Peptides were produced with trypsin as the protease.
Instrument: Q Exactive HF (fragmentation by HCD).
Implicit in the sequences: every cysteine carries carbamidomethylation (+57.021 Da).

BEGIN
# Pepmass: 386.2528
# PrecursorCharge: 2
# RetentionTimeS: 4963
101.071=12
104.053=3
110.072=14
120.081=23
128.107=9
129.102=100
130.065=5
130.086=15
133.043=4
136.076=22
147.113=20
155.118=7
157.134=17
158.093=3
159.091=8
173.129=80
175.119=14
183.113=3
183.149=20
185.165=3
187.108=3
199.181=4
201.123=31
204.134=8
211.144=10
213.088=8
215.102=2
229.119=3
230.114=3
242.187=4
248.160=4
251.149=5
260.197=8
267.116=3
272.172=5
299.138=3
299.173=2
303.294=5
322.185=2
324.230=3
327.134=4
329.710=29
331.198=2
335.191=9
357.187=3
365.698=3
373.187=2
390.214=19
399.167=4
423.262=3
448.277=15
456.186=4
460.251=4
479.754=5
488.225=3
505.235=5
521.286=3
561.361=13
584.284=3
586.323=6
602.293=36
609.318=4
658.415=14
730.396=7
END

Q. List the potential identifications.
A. LPILSTK, almost certain

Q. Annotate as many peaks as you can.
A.
- y_1-H2O, 129.102
- y_1-NH3, 130.086
- y_1, 147.113
- a_2, 183.149
- b_2, 211.144
- y_2, 248.160
- b_3, 324.230
- y_6²⁺, 329.710
- y_3, 335.191
- y_4, 448.277
- y_5, 561.361
- y_6, 658.415